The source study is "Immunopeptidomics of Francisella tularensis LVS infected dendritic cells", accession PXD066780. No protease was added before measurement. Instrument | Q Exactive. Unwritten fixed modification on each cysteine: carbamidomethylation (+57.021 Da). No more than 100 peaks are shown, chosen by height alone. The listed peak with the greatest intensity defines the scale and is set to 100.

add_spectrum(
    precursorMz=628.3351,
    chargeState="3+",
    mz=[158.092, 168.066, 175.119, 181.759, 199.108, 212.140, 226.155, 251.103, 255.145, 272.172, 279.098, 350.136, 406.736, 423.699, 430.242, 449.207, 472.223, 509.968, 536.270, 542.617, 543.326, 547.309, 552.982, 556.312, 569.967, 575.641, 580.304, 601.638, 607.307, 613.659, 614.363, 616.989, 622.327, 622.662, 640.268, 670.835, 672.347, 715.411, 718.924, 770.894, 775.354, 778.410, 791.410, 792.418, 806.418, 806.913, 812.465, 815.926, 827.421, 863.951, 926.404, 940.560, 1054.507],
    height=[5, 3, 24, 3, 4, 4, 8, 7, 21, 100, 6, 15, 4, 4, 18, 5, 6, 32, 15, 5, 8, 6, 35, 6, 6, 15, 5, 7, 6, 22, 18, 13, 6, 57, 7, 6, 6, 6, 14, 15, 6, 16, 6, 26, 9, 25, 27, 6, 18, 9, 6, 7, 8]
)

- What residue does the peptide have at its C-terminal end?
  Arginine, i.e. R.

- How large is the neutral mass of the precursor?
  The neutral mass is 1881.983 Da, from (m/z − 1.00728) × 3.

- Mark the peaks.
  158.09  y1-NH3
175.12  y1
199.11  internal-PT
226.16  internal-KP
255.15  y2-NH3
272.17  y2
406.74  y8++
430.24  y4
472.22  b7++
509.97  y13+++
536.27  b8++
543.33  y5
552.98  y14+++
614.36  y6
622.33  p-H2O+++
622.66  p-NH3+++
640.27  b5
670.84  b11++
715.41  y7
770.89  b13++
806.42  b14++
812.47  y8
940.56  y9
1054.51  b8-NH3

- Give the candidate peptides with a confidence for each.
  (pyro)-QDEQRFRKPTALSAPR [very strong]